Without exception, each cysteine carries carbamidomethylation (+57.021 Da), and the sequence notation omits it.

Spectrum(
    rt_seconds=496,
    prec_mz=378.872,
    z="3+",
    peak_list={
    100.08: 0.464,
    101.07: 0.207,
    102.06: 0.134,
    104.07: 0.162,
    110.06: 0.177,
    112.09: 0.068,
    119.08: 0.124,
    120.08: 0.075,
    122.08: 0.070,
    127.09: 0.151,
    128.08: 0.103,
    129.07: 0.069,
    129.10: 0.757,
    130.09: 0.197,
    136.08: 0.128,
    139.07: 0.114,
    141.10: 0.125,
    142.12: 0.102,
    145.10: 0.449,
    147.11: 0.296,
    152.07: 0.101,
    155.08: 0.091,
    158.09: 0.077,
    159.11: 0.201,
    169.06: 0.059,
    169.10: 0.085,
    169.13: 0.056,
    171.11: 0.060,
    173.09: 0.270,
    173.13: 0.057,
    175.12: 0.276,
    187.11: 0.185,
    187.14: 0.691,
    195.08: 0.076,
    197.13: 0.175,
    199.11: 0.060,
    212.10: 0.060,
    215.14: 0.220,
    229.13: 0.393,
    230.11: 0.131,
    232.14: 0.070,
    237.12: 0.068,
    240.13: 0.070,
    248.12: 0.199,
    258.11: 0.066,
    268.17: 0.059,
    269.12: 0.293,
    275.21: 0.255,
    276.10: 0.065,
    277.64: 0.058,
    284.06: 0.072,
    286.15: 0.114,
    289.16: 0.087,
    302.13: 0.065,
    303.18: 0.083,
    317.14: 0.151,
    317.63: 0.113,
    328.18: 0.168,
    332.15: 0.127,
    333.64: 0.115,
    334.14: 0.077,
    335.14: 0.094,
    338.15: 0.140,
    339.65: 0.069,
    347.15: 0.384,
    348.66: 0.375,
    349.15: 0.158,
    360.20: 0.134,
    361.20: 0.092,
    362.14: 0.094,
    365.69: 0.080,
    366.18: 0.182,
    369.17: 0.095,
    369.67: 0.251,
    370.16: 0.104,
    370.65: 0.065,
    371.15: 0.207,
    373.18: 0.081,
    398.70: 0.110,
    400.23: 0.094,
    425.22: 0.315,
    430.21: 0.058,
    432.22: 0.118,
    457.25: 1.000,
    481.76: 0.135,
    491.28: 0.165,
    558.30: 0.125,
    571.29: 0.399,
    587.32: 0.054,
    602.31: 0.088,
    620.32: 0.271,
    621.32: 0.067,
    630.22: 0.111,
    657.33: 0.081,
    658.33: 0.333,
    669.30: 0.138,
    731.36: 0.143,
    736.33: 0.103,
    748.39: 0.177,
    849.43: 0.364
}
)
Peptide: ATLTQESEKK
ID confidence: firm, 99%
Not ruled out: none found
Chemical formula: C47H83N13O19
Calculated monoisotopic mass: 1133.5928 Da
Intensity explained: 28%
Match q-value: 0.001
Organism: Marchantia polymorpha
Neutral mass: 1133.594 Da
Labelled peaks:
147.11: y1
275.21: y2
491.28: y4
620.32: y5
748.39: y6
849.43: y7
425.22: y7++
481.76: y8++
173.09: b2
731.36: b7
129.10: y1-H2O
130.09: y1-NH3
602.31: y5-H2O
365.69: y6-H2O++
366.18: y6-NH3++
155.08: b2-H2O
268.17: b3-H2O
145.10: a2
101.07: Imm-Q
102.06: Imm-E

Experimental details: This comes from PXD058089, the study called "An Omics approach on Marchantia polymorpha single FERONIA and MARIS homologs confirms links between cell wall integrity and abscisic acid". The material is from Marchantia polymorpha. The sample: run type: fraction series; material: thallus with rhizoids; pooled conditions: Tak-1, Tak-2, Mpfer-1, Mpmri-1; extract: strong cation exchange fractionation; fraction: SCX fraction 6. enzyme=trypsin. MS2 spectra: HCD, acquired on Q Exactive Plus.